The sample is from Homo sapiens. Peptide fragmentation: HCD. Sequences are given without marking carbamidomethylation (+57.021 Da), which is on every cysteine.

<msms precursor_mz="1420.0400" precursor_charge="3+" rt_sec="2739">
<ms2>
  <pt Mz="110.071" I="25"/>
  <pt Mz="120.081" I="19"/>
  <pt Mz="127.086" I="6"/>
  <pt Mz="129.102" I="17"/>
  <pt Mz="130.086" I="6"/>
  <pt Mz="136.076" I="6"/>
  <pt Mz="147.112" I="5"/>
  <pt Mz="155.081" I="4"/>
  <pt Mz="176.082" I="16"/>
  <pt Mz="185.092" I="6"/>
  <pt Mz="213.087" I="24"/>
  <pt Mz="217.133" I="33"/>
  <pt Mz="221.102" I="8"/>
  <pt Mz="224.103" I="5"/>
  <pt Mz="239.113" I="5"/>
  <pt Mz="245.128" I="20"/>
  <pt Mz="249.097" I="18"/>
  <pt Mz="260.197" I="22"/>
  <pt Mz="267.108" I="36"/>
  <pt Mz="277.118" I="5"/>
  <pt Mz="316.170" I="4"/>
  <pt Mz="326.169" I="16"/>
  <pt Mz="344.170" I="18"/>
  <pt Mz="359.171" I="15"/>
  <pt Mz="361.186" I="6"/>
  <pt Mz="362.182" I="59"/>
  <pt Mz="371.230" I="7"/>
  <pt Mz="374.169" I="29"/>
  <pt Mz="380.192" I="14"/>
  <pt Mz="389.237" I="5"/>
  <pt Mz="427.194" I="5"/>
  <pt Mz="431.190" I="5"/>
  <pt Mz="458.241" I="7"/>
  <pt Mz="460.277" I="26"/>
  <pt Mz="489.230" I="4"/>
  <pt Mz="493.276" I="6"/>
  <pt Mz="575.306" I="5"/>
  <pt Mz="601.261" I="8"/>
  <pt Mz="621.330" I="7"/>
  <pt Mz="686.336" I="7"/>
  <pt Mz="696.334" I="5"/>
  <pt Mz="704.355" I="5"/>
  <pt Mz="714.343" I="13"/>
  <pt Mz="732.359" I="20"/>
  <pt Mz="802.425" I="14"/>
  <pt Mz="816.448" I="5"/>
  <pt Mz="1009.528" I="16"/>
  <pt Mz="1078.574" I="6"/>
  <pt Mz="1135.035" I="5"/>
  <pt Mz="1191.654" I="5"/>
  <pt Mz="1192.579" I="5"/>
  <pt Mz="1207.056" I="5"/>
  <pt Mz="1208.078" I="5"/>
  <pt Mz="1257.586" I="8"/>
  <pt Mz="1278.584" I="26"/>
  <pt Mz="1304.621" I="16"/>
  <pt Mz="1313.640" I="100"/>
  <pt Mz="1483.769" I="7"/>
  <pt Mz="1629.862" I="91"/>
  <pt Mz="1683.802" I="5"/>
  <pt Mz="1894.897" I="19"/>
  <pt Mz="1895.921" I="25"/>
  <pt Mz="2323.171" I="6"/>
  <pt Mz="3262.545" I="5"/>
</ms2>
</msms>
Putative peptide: FKFTVLLMPNGPMRITSGPFEPDLYKSEMEVQDAELK
Confidence in the match: 90%
Calculated monoisotopic mass: 4257.1200 Da; Precursor mass error: -5.1 ppm; Cleavages seen: 10 of 36; Taxon: Homo sapiens; Precursor neutral mass: 4257.098 Da; Residues the ladder does not order: F1-N10, G11-R14, I15-E21, P22-K26, S27-E30, V31-Q32
Interpreted peaks:
120.08 → Imm-F
129.10 → y1-H2O
130.09 → y1-NH3
136.08 → Imm-Y
147.11 → y1
260.20 → y2
326.17 → internal PDL
371.23 → y3-H2O
374.17 → internal PFE
389.24 → y3
431.19 → internal GPFE
460.28 → y4
489.23 → internal PDLY
575.31 → y5
686.34 → y6-NH3
704.36 → internal PDLYKS
802.43 → y7
1191.65 → b10
1278.58 → y11
1304.62 → y23-H2O^2+
1313.64 → y23^2+
1894.90 → y16